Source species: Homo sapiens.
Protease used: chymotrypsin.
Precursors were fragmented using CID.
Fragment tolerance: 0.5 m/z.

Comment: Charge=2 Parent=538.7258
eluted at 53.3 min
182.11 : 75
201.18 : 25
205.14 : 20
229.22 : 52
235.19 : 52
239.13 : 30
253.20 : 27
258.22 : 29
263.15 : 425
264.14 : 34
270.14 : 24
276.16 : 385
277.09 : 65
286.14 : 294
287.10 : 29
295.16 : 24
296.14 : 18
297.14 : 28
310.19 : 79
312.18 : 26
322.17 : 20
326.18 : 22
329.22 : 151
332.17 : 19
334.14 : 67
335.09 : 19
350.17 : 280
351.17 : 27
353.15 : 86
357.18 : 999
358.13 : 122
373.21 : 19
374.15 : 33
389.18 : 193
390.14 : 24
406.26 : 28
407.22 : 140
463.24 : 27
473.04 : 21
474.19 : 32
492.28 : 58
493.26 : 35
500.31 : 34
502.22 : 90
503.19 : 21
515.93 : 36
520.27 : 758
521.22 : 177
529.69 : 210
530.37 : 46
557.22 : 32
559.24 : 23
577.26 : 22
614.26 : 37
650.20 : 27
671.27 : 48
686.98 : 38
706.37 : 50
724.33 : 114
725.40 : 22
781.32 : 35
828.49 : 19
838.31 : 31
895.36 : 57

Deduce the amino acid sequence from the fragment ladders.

Precursor (2+) at m/z 538.7258: neutral mass 1075.437 Da.

y ladder, starting at 19.018 for water plus a proton, read from the C-terminus:
y1 182.11: +163.09 = Y
y2 239.13: +57.02 = G
y3 296.14: +57.01 = G
y4 353.15: +57.01 = G
y5 500.31: +147.16 = F
y6 557.22: +56.91 = G
y7 614.26: +57.04 = G
y8 671.27: +57.01 = G
Spacing between the final y ion and MH+: 405.17 = an open gap

Stepping through the b ions from the N-terminus, beginning from a proton (1.007):
b2 205.14: +204.13 = a gap that may be F + G, or G + M(+15.99) (this step gives no order)
b(n) 406.26: +201.12 = a gap that may be N + S (this step gives no order)
b(n) 463.24: +56.98 = G
b(n) 520.27: +57.03 = G
b(n) 577.26: +56.99 = G
b(n) 724.33: +147.07 = F
b(n) 781.32: +56.99 = G
b(n) 838.31: +56.99 = G
b(n) 895.36: +57.05 = G
From the last b ion to the whole peptide (MH+ - H2O): 163.07 = Y

Together the steps give [204.13][201.12]GGGFGGGY, with each open stretch written as its mass.

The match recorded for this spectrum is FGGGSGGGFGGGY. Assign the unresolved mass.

204.13 = FG (calculated 204.090)
201.12 = GGS (calculated 201.075)
Total: 1075.436 Da calculated, 1075.437 Da from the precursor.

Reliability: 0.99
Annotated peaks: {"b7": 520.27, "precursor-H2O^2+": 529.69, "b5-NH3": 389.18, "b7 M+1": 521.22, "b9": 724.33, "b7-H2O": 502.22, "y4": 353.15, "y1": 182.11, "a7": 492.28, "b12": 895.36, "b9-H2O": 706.37, "y8": 671.27, "y7": 614.26, "b10": 781.32, "y5": 500.31, "y6": 557.22, "b11": 838.31, "y2": 239.13, "b5": 406.26, "b6": 463.24, "b5-NH3 M+1": 390.14, "b8-H2O": 559.24, "b9 M+1": 725.40, "b8": 577.26, "b7-H2O M+1": 503.19, "b2": 205.14, "y3": 296.14}